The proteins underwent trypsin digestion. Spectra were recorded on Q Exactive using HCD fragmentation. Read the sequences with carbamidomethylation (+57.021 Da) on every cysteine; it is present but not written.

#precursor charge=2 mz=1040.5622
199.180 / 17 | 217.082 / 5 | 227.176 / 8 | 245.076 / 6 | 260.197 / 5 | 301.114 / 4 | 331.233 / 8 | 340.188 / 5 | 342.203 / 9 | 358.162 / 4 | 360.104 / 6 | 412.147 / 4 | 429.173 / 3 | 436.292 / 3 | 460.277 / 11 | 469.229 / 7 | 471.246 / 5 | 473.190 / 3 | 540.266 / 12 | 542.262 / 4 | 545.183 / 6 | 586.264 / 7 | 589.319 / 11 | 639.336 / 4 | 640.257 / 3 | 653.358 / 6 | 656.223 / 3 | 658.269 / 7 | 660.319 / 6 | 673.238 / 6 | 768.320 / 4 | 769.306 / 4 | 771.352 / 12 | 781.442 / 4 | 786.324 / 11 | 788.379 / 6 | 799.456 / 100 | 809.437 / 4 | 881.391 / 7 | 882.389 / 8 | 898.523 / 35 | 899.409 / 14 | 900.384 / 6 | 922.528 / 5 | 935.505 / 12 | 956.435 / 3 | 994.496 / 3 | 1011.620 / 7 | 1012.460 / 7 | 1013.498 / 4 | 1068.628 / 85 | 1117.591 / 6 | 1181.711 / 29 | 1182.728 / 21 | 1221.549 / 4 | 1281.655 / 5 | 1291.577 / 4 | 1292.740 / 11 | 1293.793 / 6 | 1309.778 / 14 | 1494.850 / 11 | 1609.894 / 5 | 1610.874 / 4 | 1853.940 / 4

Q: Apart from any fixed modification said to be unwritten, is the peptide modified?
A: Yes, the peptide bears deamidation on N5.

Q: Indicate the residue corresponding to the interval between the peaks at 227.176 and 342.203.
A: The interval measures 115.027 and matches aspartate (D), residue mass 115.027.

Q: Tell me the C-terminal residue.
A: The residue is lysine (K).

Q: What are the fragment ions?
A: {"199.180": "a(2)", "217.082": "internal DE-CO", "227.176": "b(2)", "245.076": "internal DE", "260.197": "y(2)", "301.114": "internal N[+0.9840]GQ", "331.233": "y(3)", "340.188": "internal PIE", "342.203": "b(3)", "358.162": "internal IDE", "360.104": "internal DEN[+0.9840]", "429.173": "internal N[+0.9840]GQQ", "460.277": "y(4)", "469.229": "internal PIEE", "471.246": "b(4)", "473.190": "internal IDEN[+0.9840]", "540.266": "internal PIEEA", "589.319": "y(5)", "771.352": "b(7)", "781.442": "y(7)-H2O", "799.456": "y(7)", "881.391": "b(8)-H2O", "882.389": "b(8)-NH3", "898.523": "y(8)", "899.409": "b(8)", "1068.628": "y(10)", "1181.711": "y(11)", "1281.655": "b(12)", "1292.740": "y(12)-NH3", "1309.778": "y(12)", "1494.850": "y(14)", "1609.894": "y(15)", "1853.940": "y(17)"}

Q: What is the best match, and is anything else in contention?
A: LIDEN[+0.9840]GQQIGIVPIEEALK
Confidence in the match: secure, 99%
Lower-ranked matches: none

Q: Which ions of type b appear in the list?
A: b2, b3, b4, b7, b8 and b12.